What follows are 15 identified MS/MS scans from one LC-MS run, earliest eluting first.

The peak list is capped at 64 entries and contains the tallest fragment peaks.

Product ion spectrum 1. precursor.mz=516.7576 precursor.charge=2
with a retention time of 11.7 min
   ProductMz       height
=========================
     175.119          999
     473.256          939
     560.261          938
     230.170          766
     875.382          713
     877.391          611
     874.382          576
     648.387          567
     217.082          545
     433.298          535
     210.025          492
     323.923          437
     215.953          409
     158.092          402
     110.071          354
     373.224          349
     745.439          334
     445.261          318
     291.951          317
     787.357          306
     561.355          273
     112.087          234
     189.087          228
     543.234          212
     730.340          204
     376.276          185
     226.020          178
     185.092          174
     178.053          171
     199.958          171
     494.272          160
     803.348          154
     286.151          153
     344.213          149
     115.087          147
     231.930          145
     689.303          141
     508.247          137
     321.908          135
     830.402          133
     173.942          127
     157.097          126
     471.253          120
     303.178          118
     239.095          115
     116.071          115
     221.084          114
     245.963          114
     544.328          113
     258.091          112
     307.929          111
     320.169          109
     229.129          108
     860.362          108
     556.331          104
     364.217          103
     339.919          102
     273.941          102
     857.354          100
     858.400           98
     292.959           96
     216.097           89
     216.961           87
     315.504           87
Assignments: 175.119 (y_1), 303.178 (y_3), 560.261 (y_5), 689.303 (y_6), 344.213 (b_1), 473.256 (b_2), 730.340 (b_4), 787.357 (b_5), 858.400 (b_6), 158.092 (y_1-17), 229.129 (y_2-17), 286.151 (y_3-17), 543.234 (y_5-17), 445.261 (a_2), 830.402 (a_6), 508.247 (precursor-17(2+)), 112.087 (imm. R-17), 230.170 (tag ion)
Candidate: [+229.1629]-NEPC[+57.0215]GAR (high)
PTMs: a TMT 6/10/11-plex tag on the N-terminus and carbamidomethylation on C4
Formula: C38[13C]4H70N13[15N]O14S
Calculated monoisotopic mass: 1031.5021 Da

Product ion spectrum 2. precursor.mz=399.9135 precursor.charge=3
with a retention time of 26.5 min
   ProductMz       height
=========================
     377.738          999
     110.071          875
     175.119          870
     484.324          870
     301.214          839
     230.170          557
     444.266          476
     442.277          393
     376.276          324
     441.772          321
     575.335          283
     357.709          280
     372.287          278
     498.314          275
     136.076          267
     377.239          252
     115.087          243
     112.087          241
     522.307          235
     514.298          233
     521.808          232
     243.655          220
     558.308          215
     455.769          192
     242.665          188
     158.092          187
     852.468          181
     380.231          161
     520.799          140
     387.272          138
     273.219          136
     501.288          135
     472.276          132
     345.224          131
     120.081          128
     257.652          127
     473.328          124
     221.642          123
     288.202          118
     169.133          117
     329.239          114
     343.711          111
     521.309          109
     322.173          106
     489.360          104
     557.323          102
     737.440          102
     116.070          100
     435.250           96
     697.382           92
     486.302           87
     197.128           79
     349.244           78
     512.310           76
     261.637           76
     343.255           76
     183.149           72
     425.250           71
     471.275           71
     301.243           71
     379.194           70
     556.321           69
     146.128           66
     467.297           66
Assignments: 175.119 (y_1), 288.202 (y_2), 387.272 (y_3), 484.324 (y_4), 242.665 (y_4(2+)), 377.738 (y_7(2+)), 435.250 (y_8(2+)), 329.239 (b_1), 444.266 (b_2), 501.288 (b_3), 558.308 (b_4), 357.709 (b_5(2+)), 455.769 (b_7(2+)), 512.310 (b_8(2+)), 158.092 (y_1-17), 467.297 (y_4-17), 737.440 (y_7-17), 852.468 (y_8-17), 697.382 (b_5-17), 301.243 (a_1), 112.087 (imm. R-17), 230.170 (tag ion)
Candidate: [+229.1629]-VDGGRPVLR (high)
PTMs: a TMT 6/10/11-plex tag on the N-terminus
Formula: C49[13C]4H93N16[15N]O14
Calculated monoisotopic mass: 1196.7192 Da

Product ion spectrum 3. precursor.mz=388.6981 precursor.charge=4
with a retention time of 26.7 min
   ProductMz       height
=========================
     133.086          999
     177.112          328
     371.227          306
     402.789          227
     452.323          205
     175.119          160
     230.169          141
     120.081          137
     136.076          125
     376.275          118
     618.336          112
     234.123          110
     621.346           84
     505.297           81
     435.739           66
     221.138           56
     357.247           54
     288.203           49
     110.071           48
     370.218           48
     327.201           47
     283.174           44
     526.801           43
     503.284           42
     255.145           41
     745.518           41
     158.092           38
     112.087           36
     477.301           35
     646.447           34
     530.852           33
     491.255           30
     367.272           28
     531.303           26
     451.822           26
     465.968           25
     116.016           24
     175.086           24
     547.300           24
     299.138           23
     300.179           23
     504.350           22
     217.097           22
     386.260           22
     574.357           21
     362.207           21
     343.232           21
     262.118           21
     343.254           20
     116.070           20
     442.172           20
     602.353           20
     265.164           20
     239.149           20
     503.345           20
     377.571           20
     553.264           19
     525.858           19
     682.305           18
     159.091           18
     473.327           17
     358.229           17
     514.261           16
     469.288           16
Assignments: 175.119 (y_1), 370.218 (y_6(2+)), 435.739 (y_7(2+)), 553.264 (b_2), 682.305 (b_3), 158.092 (y_1-17), 491.255 (y_8-18(2+)), 362.207 (a_1), 110.071 (imm. H), 112.087 (imm. R-17), 136.076 (imm. Y), 230.169 (tag ion)
Candidate: [+229.1629]-C[+57.0215]YEMASHLRR (fairly high)
PTMs: a TMT 6/10/11-plex tag on the N-terminus and carbamidomethylation on C1
Formula: C62[13C]4H107N20[15N]O18S2
Calculated monoisotopic mass: 1550.7649 Da

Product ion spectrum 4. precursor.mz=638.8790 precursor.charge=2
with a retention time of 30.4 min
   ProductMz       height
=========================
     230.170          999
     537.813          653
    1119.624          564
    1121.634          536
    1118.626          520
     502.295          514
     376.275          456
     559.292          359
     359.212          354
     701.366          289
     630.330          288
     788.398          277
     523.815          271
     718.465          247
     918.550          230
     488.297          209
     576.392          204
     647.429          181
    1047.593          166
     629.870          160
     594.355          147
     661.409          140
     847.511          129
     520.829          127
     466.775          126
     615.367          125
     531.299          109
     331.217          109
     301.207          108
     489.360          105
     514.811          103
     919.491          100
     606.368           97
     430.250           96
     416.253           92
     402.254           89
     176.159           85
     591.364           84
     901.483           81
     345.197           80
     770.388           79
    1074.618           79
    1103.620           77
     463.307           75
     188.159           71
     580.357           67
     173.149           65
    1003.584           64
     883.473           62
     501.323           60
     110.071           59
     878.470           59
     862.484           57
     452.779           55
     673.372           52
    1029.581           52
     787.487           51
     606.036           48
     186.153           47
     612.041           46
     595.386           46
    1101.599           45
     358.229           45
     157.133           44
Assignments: 376.275 (y_1), 489.360 (y_2), 576.392 (y_3), 647.429 (y_4), 718.465 (y_5), 847.511 (y_6), 918.550 (y_7), 359.212 (b_1), 430.250 (b_2), 559.292 (b_3), 630.330 (b_4), 701.366 (b_5), 788.398 (b_6), 901.483 (b_7), 770.388 (b_6-18), 883.473 (b_7-18), 331.217 (a_1), 402.254 (a_2), 531.299 (a_3), 673.372 (a_5), 629.870 (precursor-18(2+)), 230.170 (tag ion)
Candidate: [+229.1629]-EAEAASIK[+229.1629] (high)
PTMs: a TMT 6/10/11-plex tag on the N-terminus and a TMT 6/10/11-plex tag on K8
Formula: C50[13C]8H99N11[15N]2O18
Calculated monoisotopic mass: 1275.7440 Da

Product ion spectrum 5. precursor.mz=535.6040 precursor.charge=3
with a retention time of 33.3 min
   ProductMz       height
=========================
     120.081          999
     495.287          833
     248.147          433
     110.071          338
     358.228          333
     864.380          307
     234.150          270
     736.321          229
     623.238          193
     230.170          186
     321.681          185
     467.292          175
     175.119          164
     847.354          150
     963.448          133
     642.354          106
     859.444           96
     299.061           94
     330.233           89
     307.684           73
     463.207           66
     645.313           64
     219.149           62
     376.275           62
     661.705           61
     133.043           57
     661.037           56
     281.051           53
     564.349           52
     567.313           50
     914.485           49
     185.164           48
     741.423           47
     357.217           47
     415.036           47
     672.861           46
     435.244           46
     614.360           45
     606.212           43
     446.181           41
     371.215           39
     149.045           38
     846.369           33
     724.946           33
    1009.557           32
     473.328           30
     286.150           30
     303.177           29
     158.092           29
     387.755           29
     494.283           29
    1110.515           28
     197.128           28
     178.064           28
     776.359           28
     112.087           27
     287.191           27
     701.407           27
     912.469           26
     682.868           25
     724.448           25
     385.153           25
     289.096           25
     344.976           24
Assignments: 175.119 (y_1), 303.177 (y_2), 463.207 (y_3), 623.238 (y_4), 736.321 (y_5), 864.380 (y_6), 963.448 (y_7), 1110.515 (y_8), 287.191 (b_1), 358.228 (b_2), 495.287 (b_3), 248.147 (b_3(2+)), 642.354 (b_4), 321.681 (b_4(2+)), 741.423 (b_5), 371.215 (b_5(2+)), 435.244 (b_6(2+)), 158.092 (y_1-17), 286.150 (y_2-17), 446.181 (y_3-17), 606.212 (y_4-17), 847.354 (y_6-17), 330.233 (a_2), 467.292 (a_3), 614.360 (a_4), 289.096 (internal C[+57.0215]Q), 110.071 (imm. H), 112.087 (imm. R-17), 120.081 (imm. F), 133.043 (imm. C(cam)), 230.170 (tag ion)
Candidate: [+229.1629]-GAHFVQLC[+57.0215]C[+57.0215]QR (high)
PTMs: a TMT 6/10/11-plex tag on the N-terminus, carbamidomethylation on C8 and carbamidomethylation on C9
Formula: C65[13C]4H110N21[15N]O18S2
Calculated monoisotopic mass: 1603.7914 Da

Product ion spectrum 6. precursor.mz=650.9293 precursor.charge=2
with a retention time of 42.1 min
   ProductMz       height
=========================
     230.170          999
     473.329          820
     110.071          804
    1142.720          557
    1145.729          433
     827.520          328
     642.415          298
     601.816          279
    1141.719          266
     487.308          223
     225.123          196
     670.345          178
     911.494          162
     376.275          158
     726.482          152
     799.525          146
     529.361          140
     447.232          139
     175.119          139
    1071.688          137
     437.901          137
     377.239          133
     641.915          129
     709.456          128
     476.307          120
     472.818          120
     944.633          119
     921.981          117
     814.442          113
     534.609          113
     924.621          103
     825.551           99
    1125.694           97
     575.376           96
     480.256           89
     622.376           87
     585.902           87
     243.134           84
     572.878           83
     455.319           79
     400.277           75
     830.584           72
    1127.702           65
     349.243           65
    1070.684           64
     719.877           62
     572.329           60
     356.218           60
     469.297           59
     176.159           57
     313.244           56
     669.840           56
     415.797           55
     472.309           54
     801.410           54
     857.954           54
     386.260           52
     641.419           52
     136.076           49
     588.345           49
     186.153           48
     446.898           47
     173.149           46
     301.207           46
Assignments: 175.119 (y_1), 726.482 (y_4), 825.551 (y_5), 924.621 (y_6), 377.239 (b_1), 476.307 (b_2), 575.376 (b_3), 709.456 (y_4-17), 349.243 (a_1), 642.415 (precursor-17(2+)), 230.170 (tag ion)
Candidate: [+229.1629]-FVVPK[+229.1629]PR (fairly high)
PTMs: a TMT 6/10/11-plex tag on the N-terminus and a TMT 6/10/11-plex tag on K5
Formula: C57[13C]8H107N13[15N]2O12
Calculated monoisotopic mass: 1299.8433 Da

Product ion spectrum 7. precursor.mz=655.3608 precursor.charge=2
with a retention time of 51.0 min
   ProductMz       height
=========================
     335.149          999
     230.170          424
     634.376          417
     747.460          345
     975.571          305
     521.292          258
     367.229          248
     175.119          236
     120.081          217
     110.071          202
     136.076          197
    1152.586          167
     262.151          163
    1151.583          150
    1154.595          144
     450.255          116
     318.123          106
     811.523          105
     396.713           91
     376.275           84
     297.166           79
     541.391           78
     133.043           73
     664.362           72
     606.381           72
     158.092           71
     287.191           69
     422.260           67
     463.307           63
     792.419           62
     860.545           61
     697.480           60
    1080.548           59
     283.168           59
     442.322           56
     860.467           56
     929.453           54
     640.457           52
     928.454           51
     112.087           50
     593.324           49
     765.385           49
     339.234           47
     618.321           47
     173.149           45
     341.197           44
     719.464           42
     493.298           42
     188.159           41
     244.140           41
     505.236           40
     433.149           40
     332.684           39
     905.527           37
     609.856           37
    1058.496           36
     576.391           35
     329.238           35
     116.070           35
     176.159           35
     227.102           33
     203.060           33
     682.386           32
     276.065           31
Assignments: 175.119 (y_1), 335.149 (y_2), 860.467 (y_7), 287.191 (b_1), 450.255 (b_2), 521.292 (b_3), 634.376 (b_4), 747.460 (b_5), 860.545 (b_6), 975.571 (b_7), 158.092 (y_1-17), 318.123 (y_2-17), 433.149 (y_3-17), 422.260 (a_2), 493.298 (a_3), 606.381 (a_4), 719.464 (a_5), 276.065 (internal DC[+57.0215]), 112.087 (imm. R-17), 133.043 (imm. C(cam)), 136.076 (imm. Y), 230.170 (tag ion)
Candidate: [+229.1629]-GYALLIDC[+57.0215]R (high)
PTMs: a TMT 6/10/11-plex tag on the N-terminus and carbamidomethylation on C8
Formula: C55[13C]4H97N14[15N]O16S
Calculated monoisotopic mass: 1308.7063 Da

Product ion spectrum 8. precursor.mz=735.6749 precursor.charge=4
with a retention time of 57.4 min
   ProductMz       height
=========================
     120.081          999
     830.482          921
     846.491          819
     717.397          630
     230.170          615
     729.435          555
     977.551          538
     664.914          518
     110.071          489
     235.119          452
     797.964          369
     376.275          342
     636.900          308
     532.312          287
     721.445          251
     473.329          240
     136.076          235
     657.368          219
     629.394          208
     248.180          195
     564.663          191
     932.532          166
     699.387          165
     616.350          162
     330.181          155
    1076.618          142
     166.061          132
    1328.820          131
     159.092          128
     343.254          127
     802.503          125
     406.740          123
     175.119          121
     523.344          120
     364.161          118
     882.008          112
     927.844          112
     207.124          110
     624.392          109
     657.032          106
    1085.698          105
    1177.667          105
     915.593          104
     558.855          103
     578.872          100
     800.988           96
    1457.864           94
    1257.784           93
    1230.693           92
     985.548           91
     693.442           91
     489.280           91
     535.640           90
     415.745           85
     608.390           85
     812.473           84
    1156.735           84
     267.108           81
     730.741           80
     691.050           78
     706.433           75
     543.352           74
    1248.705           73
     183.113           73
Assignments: 376.275 (y_1), 802.503 (y_5), 915.593 (y_6), 1085.698 (y_8), 543.352 (y_8(2+)), 1156.735 (y_9), 578.872 (y_9(2+)), 1257.784 (y_10), 629.394 (y_10(2+)), 1328.820 (y_11), 664.914 (y_11(2+)), 1457.864 (y_12), 729.435 (y_12(2+)), 797.964 (y_13(2+)), 532.312 (y_13(3+)), 846.491 (y_14(2+)), 564.663 (y_14(3+)), 882.008 (y_15(2+)), 932.532 (y_16(2+)), 343.254 (b_1), 616.350 (b_4), 717.397 (b_5), 830.482 (b_6), 977.551 (b_7), 1076.618 (b_8), 1177.667 (b_9), 1248.705 (b_10), 699.387 (b_5-18), 812.473 (b_6-18), 1230.693 (b_10-18), 207.124 (internal PH-28), 235.119 (internal PH), 267.108 (internal HE), 364.161 (internal PHE), 110.071 (imm. H), 120.081 (imm. F), 230.170 (tag ion)
Candidate: [+229.1629]-ISGETIFVTAPHEATAGIIGVNRK[+229.1629] (high)
PTMs: a TMT 6/10/11-plex tag on the N-terminus and a TMT 6/10/11-plex tag on K24
Formula: C126[13C]8H221N33[15N]2O38
Calculated monoisotopic mass: 2938.6646 Da

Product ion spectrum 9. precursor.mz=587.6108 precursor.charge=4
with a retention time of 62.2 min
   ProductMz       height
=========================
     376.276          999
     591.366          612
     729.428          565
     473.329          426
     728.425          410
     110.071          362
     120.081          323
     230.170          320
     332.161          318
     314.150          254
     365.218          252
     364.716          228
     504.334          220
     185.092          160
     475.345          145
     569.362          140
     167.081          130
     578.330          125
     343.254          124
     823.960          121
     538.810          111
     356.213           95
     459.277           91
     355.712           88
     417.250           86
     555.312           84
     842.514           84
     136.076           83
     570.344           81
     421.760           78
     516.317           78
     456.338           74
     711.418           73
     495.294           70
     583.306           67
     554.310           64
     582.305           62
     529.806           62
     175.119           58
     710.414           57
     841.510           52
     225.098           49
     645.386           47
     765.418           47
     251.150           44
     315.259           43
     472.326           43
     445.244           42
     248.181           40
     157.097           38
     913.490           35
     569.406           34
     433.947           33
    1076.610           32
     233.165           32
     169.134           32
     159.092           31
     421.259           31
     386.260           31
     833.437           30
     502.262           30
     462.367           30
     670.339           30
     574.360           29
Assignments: 376.276 (y_1), 475.345 (y_2), 459.277 (b_3), 833.437 (b_7), 645.386 (b_9(2+)), 823.960 (b_12(2+)), 136.076 (imm. Y), 230.170 (tag ion)
Candidate: [+229.1629]-GATPYGGVK[+229.1629]LEDLIVK[+229.1629] (fairly high)
PTMs: a TMT 6/10/11-plex tag on the N-terminus, a TMT 6/10/11-plex tag on K9 and a TMT 6/10/11-plex tag on K16
Formula: C100[13C]12H186N21[15N]3O29
Calculated monoisotopic mass: 2346.4131 Da

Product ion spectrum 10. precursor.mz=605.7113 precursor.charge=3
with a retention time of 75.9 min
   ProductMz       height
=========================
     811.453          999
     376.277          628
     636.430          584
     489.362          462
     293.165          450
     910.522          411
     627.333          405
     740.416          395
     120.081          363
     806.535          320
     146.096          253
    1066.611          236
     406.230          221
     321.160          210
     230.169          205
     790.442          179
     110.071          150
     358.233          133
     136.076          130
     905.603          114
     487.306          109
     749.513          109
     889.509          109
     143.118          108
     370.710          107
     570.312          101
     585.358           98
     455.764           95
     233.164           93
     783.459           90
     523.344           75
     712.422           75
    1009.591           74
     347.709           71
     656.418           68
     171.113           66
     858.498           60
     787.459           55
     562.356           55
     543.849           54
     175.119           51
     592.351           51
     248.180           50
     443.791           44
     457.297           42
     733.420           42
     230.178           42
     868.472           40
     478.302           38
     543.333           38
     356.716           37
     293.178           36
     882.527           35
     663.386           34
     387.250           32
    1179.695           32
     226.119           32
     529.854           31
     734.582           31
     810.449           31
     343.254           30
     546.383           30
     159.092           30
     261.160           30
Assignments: 376.277 (y_1), 489.362 (y_2), 636.430 (y_3), 749.513 (y_4), 806.535 (y_5), 905.603 (y_6), 358.233 (b_1), 570.312 (b_3), 627.333 (b_4), 740.416 (b_5), 811.453 (b_6), 910.522 (b_7), 1009.591 (b_8), 1066.611 (b_9), 1179.695 (b_10), 712.422 (a_5), 783.459 (a_6), 882.527 (a_7), 143.118 (internal GI-28), 171.113 (internal GI), 233.164 (internal IF-28), 261.160 (internal IF), 120.081 (imm. F), 230.169 (tag ion)
Candidate: [+229.1629]-QPDGIAVVGIFLK[+229.1629] (high)
PTMs: a TMT 6/10/11-plex tag on the N-terminus and a TMT 6/10/11-plex tag on K13
Formula: C80[13C]8H145N17[15N]2O21
Calculated monoisotopic mass: 1814.1072 Da

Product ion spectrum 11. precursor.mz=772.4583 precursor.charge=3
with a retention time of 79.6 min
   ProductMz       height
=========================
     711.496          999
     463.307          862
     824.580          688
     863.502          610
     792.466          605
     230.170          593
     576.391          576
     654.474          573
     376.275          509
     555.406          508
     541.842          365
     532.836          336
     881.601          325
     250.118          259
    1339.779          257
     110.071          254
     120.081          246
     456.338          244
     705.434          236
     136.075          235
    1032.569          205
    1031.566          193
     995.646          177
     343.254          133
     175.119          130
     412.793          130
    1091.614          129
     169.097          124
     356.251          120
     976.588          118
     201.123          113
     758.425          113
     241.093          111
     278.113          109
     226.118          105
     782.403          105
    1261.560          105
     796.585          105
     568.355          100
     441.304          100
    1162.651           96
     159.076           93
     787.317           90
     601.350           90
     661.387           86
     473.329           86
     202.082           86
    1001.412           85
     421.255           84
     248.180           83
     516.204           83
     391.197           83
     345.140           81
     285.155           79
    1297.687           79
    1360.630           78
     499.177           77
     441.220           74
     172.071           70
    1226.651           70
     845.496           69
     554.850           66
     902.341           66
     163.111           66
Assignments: 376.275 (y_1), 463.307 (y_2), 576.391 (y_3), 705.434 (y_4), 792.466 (y_5), 863.502 (y_6), 976.588 (y_7), 1091.614 (y_8), 1162.651 (y_9), 343.254 (b_1), 456.338 (b_2), 555.406 (b_3), 654.474 (b_4), 711.496 (b_5), 824.580 (b_6), 881.601 (b_7), 995.646 (b_8), 1339.779 (b_12), 845.496 (y_6-18), 796.585 (a_6), 159.076 (internal SA), 172.071 (internal GN), 201.123 (internal LS), 202.082 (internal NS), 285.155 (internal IGN), 345.140 (internal SAAD), 230.170 (tag ion)
Candidate: [+229.1629]-ILVVGIGNSAADIASELSK[+229.1629] (high)
PTMs: a TMT 6/10/11-plex tag on the N-terminus and a TMT 6/10/11-plex tag on K19
Formula: C97[13C]8H181N23[15N]2O32
Calculated monoisotopic mass: 2314.3514 Da

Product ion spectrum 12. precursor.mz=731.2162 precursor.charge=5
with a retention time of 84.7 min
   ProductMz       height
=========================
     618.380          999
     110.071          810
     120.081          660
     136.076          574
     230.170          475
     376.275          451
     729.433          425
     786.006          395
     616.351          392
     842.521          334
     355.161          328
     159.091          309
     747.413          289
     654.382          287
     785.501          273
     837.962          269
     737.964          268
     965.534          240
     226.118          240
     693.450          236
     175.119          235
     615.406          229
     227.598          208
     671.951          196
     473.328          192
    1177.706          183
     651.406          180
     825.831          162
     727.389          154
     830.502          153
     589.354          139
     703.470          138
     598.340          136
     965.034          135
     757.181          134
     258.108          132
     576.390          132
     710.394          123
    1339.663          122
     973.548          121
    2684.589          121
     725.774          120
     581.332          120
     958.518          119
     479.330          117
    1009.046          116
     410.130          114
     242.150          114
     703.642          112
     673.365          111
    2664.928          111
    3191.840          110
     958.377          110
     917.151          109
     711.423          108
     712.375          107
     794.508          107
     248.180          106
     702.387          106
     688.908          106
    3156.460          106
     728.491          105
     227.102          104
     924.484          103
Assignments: 376.275 (y_1), 693.450 (y_4), 830.502 (y_5), 1177.706 (y_8), 589.354 (y_8(2+)), 711.423 (y_10(2+)), 965.034 (y_14(2+)), 710.394 (y_16(3+)), 616.351 (b_4), 729.433 (b_5), 842.521 (b_6), 598.340 (b_4-18), 355.161 (internal PQE), 110.071 (imm. H), 120.081 (imm. F), 230.170 (tag ion), 965.534 (y_14(2+) iso1)
Candidate: [+229.1629]-GELSIIPQEITLLSPC[+57.0215]LHMLPHLHFGLK[+229.1629] (fairly high)
PTMs: a TMT 6/10/11-plex tag on the N-terminus, carbamidomethylation on C16 and a TMT 6/10/11-plex tag on K28
Formula: C163[13C]8H277N39[15N]2O42S2
Calculated monoisotopic mass: 3651.0450 Da

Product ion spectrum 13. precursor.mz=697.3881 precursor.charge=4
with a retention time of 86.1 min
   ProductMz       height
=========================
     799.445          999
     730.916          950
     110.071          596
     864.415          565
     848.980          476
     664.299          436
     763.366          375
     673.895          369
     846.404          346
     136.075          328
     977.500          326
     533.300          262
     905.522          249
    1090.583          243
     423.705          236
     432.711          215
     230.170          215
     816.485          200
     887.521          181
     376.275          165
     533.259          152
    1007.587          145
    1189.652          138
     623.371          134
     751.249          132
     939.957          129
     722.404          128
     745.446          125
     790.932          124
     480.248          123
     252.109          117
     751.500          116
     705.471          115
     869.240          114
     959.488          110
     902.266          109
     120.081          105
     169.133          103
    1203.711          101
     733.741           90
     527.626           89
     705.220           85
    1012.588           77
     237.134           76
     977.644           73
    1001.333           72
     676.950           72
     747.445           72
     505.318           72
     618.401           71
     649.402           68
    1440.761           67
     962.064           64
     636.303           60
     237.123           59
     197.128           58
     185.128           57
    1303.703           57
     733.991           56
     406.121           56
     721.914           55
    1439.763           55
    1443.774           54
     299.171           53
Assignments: 376.275 (y_1), 505.318 (y_2), 618.401 (y_3), 747.445 (y_4), 623.371 (y_9(2+)), 673.895 (y_10(2+)), 730.916 (y_11(2+)), 799.445 (y_12(2+)), 533.300 (y_12(3+)), 848.980 (y_13(2+)), 905.522 (y_14(2+)), 962.064 (y_15(2+)), 1012.588 (y_16(2+)), 533.259 (b_3), 664.299 (b_4), 763.366 (b_5), 864.415 (b_6), 977.500 (b_7), 1090.583 (b_8), 1189.652 (b_9), 1440.761 (b_11), 721.914 (y_11-18(2+)), 722.404 (y_11-17(2+)), 790.932 (y_12-17(2+)), 846.404 (b_6-18), 959.488 (b_7-18), 636.303 (a_4), 185.128 (internal AL), 237.134 (internal VH), 252.109 (internal HN), 110.071 (imm. H), 230.170 (tag ion)
Candidate: [+229.1629]-DMGMVTILVHNTASALRELEK[+229.1629] (high)
PTMs: a TMT 6/10/11-plex tag on the N-terminus and a TMT 6/10/11-plex tag on K21
Formula: C115[13C]8H210N30[15N]2O36S2
Calculated monoisotopic mass: 2785.5236 Da
Another precursor seems to contribute: [+229.1629]-LMITGAAPVSATVLTFLR (3+, m/z 697.41): 649.402 (y_5), 745.446 (b_5), 816.485 (b_6), 887.521 (b_7), 1007.587 (y_9), 1203.711 (y_11)

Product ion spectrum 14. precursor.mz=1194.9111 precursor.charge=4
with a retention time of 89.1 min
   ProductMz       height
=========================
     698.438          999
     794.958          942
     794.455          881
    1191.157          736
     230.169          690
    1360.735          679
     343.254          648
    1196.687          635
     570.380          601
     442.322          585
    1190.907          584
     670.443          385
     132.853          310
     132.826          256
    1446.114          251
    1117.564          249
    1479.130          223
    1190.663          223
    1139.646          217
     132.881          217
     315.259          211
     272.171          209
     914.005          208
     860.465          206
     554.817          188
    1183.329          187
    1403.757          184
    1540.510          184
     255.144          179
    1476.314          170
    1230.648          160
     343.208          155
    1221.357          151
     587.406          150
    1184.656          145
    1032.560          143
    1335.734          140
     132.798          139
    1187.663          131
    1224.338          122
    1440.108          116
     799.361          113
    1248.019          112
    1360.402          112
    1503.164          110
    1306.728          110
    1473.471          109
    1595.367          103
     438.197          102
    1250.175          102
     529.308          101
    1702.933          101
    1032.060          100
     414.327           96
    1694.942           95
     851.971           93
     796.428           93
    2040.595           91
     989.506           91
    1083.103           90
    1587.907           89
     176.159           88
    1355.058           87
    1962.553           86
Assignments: 272.171 (y_2), 343.208 (y_3), 529.308 (y_5), 860.465 (y_8), 989.506 (y_9), 1117.564 (y_10), 1230.648 (y_11), 1587.907 (y_12), 794.455 (y_12(2+)), 1702.933 (y_13), 851.971 (y_13(2+)), 1032.060 (y_16(2+)), 1250.175 (y_20(2+)), 1306.728 (y_21(2+)), 1360.402 (y_35(3+)), 343.254 (b_1), 442.322 (b_2), 570.380 (b_3), 698.438 (b_4), 914.005 (b_14(2+)), 1083.103 (b_18(2+)), 1139.646 (b_19(2+)), 1595.367 (b_27(2+)), 255.144 (y_2-17), 1187.663 (b_20-17(2+)), 315.259 (a_1), 414.327 (a_2), 670.443 (a_4), 1190.663 (precursor-17(4+)), 438.197 (internal PPEN), 230.169 (tag ion), 794.958 (y_12(2+) iso1), 1032.560 (y_16(2+) iso1), 1190.907 (precursor-17(4+) iso1), 1191.157 (precursor-17(4+) iso2)
Candidate: [+229.1629]-LVQQPQNASTFINRPALGILPPENFVDK[+229.1629]LQESLMSVAPR (fairly high)
PTMs: a TMT 6/10/11-plex tag on the N-terminus and a TMT 6/10/11-plex tag on K28
Formula: C209[13C]8H353N55[15N]2O61S
Calculated monoisotopic mass: 4775.6202 Da

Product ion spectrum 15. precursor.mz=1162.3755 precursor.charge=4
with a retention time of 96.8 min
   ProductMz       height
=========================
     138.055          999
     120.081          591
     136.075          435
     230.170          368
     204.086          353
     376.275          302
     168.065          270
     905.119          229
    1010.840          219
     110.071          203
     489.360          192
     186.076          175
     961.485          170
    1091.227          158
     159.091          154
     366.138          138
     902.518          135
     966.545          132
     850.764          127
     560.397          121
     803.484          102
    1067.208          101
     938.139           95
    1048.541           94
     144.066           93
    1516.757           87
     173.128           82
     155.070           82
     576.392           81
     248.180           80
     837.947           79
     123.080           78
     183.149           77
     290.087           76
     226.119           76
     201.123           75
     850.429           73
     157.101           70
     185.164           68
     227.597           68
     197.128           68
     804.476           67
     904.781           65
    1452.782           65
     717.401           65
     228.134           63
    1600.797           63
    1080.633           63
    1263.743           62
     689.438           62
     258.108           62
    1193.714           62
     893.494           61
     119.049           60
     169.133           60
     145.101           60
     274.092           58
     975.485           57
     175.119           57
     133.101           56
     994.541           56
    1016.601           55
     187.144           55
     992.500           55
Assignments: 376.275 (y_1), 489.360 (y_2), 560.397 (y_3), 689.438 (y_4), 803.484 (y_5), 966.545 (y_6), 1263.743 (y_9), 837.947 (b_10(2+)), 850.429 (b_17(3+)), 904.781 (b_18(3+)), 961.485 (b_20(3+)), 1067.208 (b_23(3+)), 120.081 (imm. F), 136.075 (imm. Y), 230.170 (tag ion), 850.764 (b_17(3+) iso1)
Candidate: [+229.1629]-LMDDLDRNK[+229.1629]DQEVNFQEYVAFLGALALIYNEALK[+229.1629] (fairly high)
PTMs: a TMT 6/10/11-plex tag on the N-terminus, a TMT 6/10/11-plex tag on K9 and a TMT 6/10/11-plex tag on K34
Formula: C202[13C]12H336N47[15N]3O62S
Calculated monoisotopic mass: 4645.4711 Da

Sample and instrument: The sample comes from Mus musculus. Experimental condition: strain: C57BL/6N; sex: male and female mixed in TMT set. Digestion protease: trypsin. Spectra from Orbitrap Exploris 240, fragmentation method HCD.